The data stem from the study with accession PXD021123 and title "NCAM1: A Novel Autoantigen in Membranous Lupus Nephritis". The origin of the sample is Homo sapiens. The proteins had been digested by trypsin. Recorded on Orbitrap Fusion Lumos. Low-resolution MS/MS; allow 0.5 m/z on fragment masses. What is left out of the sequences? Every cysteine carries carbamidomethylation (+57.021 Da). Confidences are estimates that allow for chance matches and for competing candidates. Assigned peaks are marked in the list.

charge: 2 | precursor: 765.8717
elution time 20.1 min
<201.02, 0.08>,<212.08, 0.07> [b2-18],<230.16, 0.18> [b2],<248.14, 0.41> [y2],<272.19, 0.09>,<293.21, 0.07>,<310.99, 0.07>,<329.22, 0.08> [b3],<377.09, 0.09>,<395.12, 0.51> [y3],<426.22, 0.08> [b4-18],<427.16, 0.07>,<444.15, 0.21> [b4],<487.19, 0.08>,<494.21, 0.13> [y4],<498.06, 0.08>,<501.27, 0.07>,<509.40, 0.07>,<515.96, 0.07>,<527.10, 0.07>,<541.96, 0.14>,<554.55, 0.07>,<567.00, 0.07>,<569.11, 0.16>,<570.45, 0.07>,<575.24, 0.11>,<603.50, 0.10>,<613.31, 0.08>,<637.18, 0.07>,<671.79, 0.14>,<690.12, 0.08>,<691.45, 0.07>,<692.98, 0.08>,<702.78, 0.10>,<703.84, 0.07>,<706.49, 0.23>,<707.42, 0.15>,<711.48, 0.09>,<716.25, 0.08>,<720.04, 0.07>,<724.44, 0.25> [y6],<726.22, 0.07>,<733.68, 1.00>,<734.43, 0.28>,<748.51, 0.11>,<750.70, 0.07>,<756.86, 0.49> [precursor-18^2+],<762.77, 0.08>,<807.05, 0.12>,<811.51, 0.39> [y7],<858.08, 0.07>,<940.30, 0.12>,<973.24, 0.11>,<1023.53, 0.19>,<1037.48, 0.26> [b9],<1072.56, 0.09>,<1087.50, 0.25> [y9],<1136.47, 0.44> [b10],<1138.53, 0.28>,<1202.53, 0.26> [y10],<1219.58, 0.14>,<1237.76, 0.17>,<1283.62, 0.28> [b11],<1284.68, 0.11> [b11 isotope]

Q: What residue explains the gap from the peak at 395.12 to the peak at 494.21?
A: That is a gap of 99.09, so it matches valine (V) (residue mass 99.07).

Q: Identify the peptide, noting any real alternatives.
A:
  KTVDM[Oxidation]ESTEVFTK - firm, 99%

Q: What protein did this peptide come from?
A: Alpha-S2-casein (CSN1S2, P02663, Bos taurus), residues 152 to 164.

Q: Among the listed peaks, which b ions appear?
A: b2, b3, b4, b9, b10 and b11.

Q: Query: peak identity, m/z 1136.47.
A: What appears at m/z 1136.47 is b10, namely the first 10 residues (KTVDMESTEV), charge 1+.